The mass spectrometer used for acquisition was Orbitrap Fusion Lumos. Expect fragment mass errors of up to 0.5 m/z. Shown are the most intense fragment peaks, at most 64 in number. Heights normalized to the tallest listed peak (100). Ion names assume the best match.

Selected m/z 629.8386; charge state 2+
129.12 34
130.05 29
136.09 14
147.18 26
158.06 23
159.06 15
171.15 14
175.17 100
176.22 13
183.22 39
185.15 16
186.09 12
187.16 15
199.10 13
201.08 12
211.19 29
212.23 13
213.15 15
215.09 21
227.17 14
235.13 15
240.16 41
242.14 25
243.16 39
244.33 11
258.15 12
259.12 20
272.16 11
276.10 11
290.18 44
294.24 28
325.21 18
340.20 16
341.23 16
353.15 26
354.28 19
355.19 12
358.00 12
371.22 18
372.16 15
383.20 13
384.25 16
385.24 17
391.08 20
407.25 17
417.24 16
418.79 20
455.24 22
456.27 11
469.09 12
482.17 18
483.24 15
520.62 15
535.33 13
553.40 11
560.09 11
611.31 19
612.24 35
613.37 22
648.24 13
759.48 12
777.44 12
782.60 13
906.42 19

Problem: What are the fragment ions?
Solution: y1-H2O 129.12; y1 147.18; b2 240.16; y2 294.24; a3 325.21; b3 353.15; y3 407.25; b4 482.17; y4 535.33; b5 611.31; y6-H2O 759.48; y6 777.44; y7 906.42

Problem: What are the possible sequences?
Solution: [-17.0265]-QQLEELQLFK (prob. 99%)

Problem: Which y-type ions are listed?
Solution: y1, y2, y3, y4, y6 and y7.